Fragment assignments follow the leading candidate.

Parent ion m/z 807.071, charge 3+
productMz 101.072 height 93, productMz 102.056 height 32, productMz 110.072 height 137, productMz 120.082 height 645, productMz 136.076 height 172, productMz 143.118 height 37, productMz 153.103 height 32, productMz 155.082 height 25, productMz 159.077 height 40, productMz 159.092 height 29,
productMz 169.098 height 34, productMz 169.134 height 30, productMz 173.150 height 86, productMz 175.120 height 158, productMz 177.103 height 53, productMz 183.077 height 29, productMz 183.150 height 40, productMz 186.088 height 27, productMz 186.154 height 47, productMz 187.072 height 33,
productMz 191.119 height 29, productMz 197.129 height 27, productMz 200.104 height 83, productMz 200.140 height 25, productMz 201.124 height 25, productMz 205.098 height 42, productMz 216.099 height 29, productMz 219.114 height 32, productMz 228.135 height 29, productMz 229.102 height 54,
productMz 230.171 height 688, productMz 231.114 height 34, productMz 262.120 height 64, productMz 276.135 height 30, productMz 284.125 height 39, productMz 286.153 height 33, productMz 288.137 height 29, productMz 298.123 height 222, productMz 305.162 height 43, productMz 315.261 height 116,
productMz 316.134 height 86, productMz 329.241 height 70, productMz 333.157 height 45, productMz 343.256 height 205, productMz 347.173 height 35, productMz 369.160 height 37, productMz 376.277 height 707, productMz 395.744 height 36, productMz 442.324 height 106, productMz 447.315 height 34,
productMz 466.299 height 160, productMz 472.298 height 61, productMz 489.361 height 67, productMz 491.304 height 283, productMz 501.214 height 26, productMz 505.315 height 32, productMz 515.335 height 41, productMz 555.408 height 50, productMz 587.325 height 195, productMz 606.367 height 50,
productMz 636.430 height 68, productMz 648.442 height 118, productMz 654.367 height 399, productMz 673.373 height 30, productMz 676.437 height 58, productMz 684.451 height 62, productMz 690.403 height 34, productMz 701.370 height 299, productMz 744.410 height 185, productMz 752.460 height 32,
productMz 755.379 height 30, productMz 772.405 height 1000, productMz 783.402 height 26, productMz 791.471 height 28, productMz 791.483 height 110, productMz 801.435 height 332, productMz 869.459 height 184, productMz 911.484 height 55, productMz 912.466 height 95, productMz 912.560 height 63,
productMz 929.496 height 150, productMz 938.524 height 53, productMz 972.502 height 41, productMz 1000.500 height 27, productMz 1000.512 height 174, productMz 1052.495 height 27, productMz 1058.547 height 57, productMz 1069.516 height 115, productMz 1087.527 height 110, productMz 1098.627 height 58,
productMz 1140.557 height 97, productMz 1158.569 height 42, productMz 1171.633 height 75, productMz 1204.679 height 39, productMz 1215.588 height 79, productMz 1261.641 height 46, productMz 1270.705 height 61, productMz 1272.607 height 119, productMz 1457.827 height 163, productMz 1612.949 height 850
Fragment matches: y1 (376.277); y2 (491.304); y3 (654.367); y4 (801.435); y5 (929.496); y9 (1261.641); b1 (343.256); b2 (472.298); b3 (587.325); b4 (701.370); b5 (772.405); b6 (869.459); b7 (1000.500); b8 (1087.527); b9 (1158.569); b10 (1215.588); b11 (1272.607); y5-H2O (911.484); y5-NH3 (912.466); b5-NH3 (755.379); b8-H2O (1069.516); b9-H2O (1140.557); a1 (315.261); a4 (673.373); a5 (744.410); a7 (972.502); int(SA) (159.077); int(AP) (169.098); int(GF-CO) (177.103); int(NA) (186.088); int(FA-CO) (191.119); int(AQ) (200.104); int(GF) (205.098); int(SAG) (216.099); int(FA) (219.114); int(PM) (229.102); int(GGF) (262.120); int(QF) (276.135); int(PMS-H2O) (298.123); int(PMS) (316.134); int(AGGF) (333.157); int(FAQ) (347.173); int(PMSAGG) (501.214); imm. Q (101.072); imm. E (102.056); imm. F (120.082); imm. Y (136.076); intact tag (230.171)
Candidate: (tmt)-LEDNAPMSAGGFAQFYDK(tmt) - almost certain
Modifications: a TMT 6/10/11-plex tag on the N-terminus and a TMT 6/10/11-plex tag on K18
Formula: C103[13C]8H165N23[15N]2O33S
Matched intensity: 67%
Bonds covered: 16 of 17
Protein: 2,3,4,5-tetrahydropyridine-2,6-dicarboxylate N-succinyltransferase (dapD, Q0KA05)
Position in protein: 70-87

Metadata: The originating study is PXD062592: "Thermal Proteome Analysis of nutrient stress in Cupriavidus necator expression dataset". Sample organism: Cupriavidus necator H16. Sample details: strain: H16; material: cells. The peptides result from digestion with trypsin. Measurements were performed with Q Exactive as the instrument. Fragments with a clear isotope pattern were recalculated as singly charged ions.